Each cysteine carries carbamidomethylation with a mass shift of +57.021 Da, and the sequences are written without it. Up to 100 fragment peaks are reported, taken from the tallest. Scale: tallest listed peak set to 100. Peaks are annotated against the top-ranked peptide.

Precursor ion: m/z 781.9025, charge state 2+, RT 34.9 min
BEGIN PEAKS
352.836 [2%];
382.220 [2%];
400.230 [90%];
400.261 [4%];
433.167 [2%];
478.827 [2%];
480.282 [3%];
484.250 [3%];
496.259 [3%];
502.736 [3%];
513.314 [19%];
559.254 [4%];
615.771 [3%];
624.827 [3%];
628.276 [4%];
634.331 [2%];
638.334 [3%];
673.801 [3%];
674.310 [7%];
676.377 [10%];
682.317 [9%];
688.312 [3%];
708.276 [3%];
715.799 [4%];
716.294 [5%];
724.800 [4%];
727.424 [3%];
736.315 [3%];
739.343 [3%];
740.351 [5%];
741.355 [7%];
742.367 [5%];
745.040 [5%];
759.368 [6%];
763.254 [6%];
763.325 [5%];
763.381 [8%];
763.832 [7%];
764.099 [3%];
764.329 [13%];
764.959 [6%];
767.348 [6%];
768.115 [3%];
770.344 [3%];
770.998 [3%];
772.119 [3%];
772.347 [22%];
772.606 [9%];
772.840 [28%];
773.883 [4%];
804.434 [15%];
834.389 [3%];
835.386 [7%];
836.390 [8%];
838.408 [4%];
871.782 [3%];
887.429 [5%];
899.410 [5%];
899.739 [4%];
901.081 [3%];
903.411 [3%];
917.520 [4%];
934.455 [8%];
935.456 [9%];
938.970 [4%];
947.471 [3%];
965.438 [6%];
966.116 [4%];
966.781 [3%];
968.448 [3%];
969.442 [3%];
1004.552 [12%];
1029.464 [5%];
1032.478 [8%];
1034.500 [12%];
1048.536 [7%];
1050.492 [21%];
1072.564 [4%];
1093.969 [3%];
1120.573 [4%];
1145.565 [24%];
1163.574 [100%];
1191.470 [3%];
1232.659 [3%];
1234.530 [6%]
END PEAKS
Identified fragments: y3 at 400.230, y4 at 513.314, y5 at 676.377, y6 at 804.434, y7 at 917.520, y8 at 1004.552, y10 at 1232.659, b5 at 559.254, b7 at 759.368, b8 at 887.429, b9 at 1050.492, b10 at 1163.574, y3-H2O at 382.220, b6-H2O at 628.276, b7-H2O at 741.355, b9-H2O at 1032.478, b10-H2O at 1145.565
Candidate peptides:
1) ACVDLSIQYIPQR | 99%
Modified residues: only the fixed ones | Elemental formula: C68H111N19O21S | Precursor error: -1.2 ppm | Share of listed intensity explained: 49% | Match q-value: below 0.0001 | Protein match: ATP-dependent Clp protease ATP-binding subunit ClpL (clpL, Q99R88) | Organism: Staphylococcus aureus

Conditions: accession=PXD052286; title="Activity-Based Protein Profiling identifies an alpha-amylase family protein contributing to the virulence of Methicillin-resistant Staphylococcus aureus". The sample was sourced from Staphylococcus aureus. Sample details: strain: USA300 JE2; material: cells; medium: tryptic soy agar with 100 mM MgCl2; time: 24 h growth; extract: streptavidin enrichment of probe-labelled proteins. Digestion of the proteins employed trypsin. Acquisition: CID on LTQ Orbitrap.